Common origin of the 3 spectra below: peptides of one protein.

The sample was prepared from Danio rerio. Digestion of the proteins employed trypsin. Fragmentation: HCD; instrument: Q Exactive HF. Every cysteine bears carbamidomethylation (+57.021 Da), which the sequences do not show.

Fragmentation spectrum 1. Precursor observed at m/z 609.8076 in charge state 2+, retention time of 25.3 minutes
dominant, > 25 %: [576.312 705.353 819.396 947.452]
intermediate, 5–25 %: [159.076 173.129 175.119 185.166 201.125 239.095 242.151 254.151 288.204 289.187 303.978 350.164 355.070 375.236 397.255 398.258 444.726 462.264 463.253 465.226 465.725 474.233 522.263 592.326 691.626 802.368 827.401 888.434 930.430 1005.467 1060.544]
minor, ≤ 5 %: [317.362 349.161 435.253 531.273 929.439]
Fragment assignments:
m/z 159.08: b2
m/z 173.13: int. SL-28
m/z 175.12: y1
m/z 201.13: int. SL
m/z 242.15: int. LQ
m/z 254.15: b3-18
m/z 288.20: y2
m/z 375.24: y3
m/z 462.26: y4
m/z 465.23: y8-18^2+
m/z 465.73: y8-17^2+
m/z 474.23: y8^2+
m/z 522.26: y9-17^2+
m/z 576.31: y5
m/z 705.35: y6
m/z 802.37: y7-17
m/z 819.40: y7
m/z 929.44: y8-18
m/z 930.43: y8-17
m/z 947.45: y8
m/z 1060.54: y9
Matches:
* ASLQNENSSLR: 99%

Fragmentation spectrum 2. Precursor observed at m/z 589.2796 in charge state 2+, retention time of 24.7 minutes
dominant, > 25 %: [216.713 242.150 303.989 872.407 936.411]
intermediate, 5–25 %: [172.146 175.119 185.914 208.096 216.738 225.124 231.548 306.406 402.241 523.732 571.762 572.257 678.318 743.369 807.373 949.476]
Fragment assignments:
m/z 175.12: y1
m/z 225.12: b2-17
m/z 242.15: b2
m/z 402.24: y3
m/z 523.73: y8-18^2+
m/z 678.32: y5
m/z 743.37: y6-64
m/z 807.37: y6
m/z 872.41: y7-64
m/z 936.41: y7
Matches:
* LQEEM(ox)ENLR: 99%

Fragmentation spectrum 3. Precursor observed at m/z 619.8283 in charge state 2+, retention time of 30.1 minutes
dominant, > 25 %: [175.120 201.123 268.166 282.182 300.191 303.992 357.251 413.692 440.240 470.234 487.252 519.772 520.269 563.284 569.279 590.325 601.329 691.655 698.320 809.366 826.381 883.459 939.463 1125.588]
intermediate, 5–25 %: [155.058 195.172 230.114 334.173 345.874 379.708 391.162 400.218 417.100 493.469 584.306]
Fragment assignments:
m/z 175.12: y1
m/z 201.12: b2
m/z 282.18: b3-18
m/z 300.19: b3
m/z 413.69: y6^2+
m/z 440.24: y3
m/z 470.23: y7^2+
m/z 519.77: y8^2+
m/z 520.27: y8^2+ isotope
m/z 563.28: y9^2+
m/z 569.28: y4
m/z 698.32: y5
m/z 826.38: y6
m/z 939.46: y7
Matches:
* LSVLQEEHQR: 99%

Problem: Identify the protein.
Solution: Sarcolemma associated protein b isoform X1 (slmapb, A0A8M2B8Z6).

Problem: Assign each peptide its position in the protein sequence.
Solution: LQEEMENLR (90-98), ASLQNENSSLR (223-233), LSVLQEEHQR (278-287).

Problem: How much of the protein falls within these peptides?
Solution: 30 of its 377 residues (8%).